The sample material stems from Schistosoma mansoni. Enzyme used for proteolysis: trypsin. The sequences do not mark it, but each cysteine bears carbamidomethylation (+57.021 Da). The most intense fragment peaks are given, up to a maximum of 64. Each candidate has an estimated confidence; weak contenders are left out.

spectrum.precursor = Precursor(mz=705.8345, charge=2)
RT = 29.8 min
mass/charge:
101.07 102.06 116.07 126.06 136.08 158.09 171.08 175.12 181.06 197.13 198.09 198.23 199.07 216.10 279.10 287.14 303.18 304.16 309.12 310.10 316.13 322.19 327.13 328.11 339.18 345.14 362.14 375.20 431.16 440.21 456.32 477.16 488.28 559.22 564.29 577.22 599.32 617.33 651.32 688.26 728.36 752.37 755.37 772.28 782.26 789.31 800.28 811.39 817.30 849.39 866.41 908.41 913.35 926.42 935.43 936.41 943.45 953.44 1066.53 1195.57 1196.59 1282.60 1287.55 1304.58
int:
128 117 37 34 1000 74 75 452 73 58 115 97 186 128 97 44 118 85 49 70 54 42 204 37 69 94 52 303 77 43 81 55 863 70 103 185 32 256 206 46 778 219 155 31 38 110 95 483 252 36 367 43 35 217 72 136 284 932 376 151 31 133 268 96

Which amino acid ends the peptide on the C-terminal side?
That is arginine (R).

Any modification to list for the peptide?
No, none.

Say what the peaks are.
[(175.12, "y1 +R"), (322.19, "y2 +F"), (564.29, "y5 +GNA"), (651.32, "y6 +S"), (752.37, "y7 +T"), (866.41, "y8 +N"), (953.44, "y9 +S"), (1066.53, "y10 +I"), (1195.57, "y11 +E"), (1282.60, "y12 +S"), (216.10, "b2 +QS"), (345.14, "b3 +E"), (158.09, "y1-NH3"), (849.39, "y8-NH3"), (935.43, "y9-H2O"), (936.41, "y9-NH3"), (198.09, "b2-H2O"), (199.07, "b2-NH3"), (327.13, "b3-H2O"), (328.11, "b3-NH3"), (440.21, "b4-H2O"), (101.07, "a1"), (102.06, "imm(E)")]

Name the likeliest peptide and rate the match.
{"QSEISNTSGNAFR": 0.99}

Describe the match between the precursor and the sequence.
The calculated m/z equals 705.8340; accordingly, the error equals +0.7 ppm.

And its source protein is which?
Eukaryotic translation initiation factor 3 subunit A (A0A3Q0KBG3), residues 899 to 911; number of other genes with the same peptide: 1.